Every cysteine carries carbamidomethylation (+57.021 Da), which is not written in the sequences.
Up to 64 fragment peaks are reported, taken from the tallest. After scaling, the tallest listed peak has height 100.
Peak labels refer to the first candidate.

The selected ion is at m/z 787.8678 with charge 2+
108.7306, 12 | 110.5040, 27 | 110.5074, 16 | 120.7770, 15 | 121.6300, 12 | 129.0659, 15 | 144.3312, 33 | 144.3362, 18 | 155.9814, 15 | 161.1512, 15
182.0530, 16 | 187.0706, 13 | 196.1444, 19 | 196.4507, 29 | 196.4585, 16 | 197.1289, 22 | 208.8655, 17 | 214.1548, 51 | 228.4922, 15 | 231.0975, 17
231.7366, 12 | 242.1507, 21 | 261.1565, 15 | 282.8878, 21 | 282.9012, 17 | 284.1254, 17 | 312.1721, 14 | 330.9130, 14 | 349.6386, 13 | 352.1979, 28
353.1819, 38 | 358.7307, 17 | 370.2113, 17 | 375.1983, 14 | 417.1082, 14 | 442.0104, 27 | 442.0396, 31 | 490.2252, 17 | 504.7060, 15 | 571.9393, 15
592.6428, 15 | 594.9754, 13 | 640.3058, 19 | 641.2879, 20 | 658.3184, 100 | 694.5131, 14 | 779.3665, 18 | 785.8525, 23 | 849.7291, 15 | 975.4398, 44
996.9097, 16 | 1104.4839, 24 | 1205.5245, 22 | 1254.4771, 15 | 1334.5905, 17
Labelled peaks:
261.1565 y_2
375.1983 y_3
490.2252 y_4
658.3184 y_6
975.4398 y_9
1104.4839 y_10
1205.5245 y_11
242.1507 b_2
370.2113 b_3
640.3058 y_6-H2O
641.2879 y_6-NH3
352.1979 b_3-H2O
353.1819 b_3-NH3
214.1548 a_2
284.1254 internal-PAD
Candidate: QIQTETSEPADNNK
Confidence: confident, 99%
Other possibilities: nothing close
Share of listed intensity explained: 39%; Bond coverage: 8 of 13; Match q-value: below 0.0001; Protein: RNA-binding protein NOB1 (NOB1, A0A671ULZ0); Location: 178-191; Precursor neutral mass: 1573.721 Da; Order not shown by the fragments: Q1-I2, T6-E8, P9-A10, N13-K14

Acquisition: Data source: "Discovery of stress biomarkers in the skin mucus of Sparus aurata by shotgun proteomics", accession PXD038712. In terms of species, the sample is from Sparus aurata. Recorded for this sample: material: skin mucus; treatment: repeated net-handling. Proteolytic enzyme: trypsin. The data come from Q Exactive.